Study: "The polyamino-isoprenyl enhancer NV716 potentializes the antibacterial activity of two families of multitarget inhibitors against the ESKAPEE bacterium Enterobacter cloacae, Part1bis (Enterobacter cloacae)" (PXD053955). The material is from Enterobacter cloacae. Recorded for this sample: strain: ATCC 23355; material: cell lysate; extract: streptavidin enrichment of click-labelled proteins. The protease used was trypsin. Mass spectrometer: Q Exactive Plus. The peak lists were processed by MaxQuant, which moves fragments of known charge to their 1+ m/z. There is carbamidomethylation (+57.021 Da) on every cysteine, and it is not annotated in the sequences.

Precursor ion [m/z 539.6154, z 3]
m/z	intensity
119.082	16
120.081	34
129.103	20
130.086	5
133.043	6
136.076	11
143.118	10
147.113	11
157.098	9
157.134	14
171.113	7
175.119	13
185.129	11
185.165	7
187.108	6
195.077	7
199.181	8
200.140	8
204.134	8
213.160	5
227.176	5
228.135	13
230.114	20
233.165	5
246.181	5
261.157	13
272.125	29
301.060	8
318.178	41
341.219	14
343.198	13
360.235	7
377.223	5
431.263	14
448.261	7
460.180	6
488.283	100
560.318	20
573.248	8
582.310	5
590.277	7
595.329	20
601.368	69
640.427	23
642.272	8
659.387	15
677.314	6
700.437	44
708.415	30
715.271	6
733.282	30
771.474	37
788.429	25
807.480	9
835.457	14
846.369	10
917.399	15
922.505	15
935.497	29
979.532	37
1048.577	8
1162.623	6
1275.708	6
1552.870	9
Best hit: LADSADCLAVLGIGGGK (0.99)
PTMs: only the fixed ones; Intensity explained: 51%; Cleavages seen: 12 of 16
Explained peaks: y1 +K (147.113), y2 +G (204.134), y3 +G (261.157), y4 +G (318.178), y5 +I (431.263), y6 +G (488.283), y7 +L (601.368), y8 +V (700.437), y9 +A (771.474), b2 +LA (185.129), b6 (573.248), b7 +C (733.282), b8 +L (846.369), b9 +A (917.399), y1-H2O (129.103), y1-NH3 (130.086), y2-NH3 (187.108), b7-H2O (715.271), a2 (157.134), internal AV-CO (143.118), internal AV (171.113), internal VL-CO (185.165), internal VL (213.160), internal GIG (228.135), internal AVLG (341.219), imm(C(cam)) (133.043)